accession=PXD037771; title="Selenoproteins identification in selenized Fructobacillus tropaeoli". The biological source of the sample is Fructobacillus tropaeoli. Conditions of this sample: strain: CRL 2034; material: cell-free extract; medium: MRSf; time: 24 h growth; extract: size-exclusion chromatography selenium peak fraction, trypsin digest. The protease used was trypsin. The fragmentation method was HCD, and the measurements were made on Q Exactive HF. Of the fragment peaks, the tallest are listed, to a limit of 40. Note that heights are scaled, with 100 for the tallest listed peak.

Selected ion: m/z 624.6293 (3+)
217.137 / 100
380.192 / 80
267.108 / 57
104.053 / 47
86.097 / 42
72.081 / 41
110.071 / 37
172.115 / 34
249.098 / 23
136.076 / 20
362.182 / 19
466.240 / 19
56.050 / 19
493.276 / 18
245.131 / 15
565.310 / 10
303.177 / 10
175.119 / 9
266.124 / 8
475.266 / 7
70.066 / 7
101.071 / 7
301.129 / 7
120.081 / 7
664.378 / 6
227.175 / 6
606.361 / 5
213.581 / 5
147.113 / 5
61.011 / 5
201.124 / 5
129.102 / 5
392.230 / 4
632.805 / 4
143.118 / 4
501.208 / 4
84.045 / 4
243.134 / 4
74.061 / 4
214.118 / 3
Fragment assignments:
217.137  a_2
104.053  imm(M)
86.097  imm(L/I)
72.081  imm(V)
110.071  imm(H)
136.076  imm(Y)
466.240  y_4
245.131  b_2
565.310  y_5
303.177  y_3
175.119  y_1
266.124  internal HQ
101.071  imm(Q)
301.129  internal YH
664.378  y_6
632.805  y_11 2+
501.208  internal EAYH
84.045  imm(E-H2O)
243.134  internal IE
Likeliest peptide: MIEAYHQGYDVVYGAR [90%]
Modifications: none | Precursor mass error: -0.6 ppm | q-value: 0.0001 | Source protein: Glycosyltransferase involved in cell wall bisynthesis (WcaA) (R53137_KAKDMLNK_00483, A0ABN9YRE6) | Protein positions: 114-129 | Precursor neutral mass: 1870.866 Da | Residues the ladder does not order: M1-I2, E3-Y5, H6-D10, G14-A15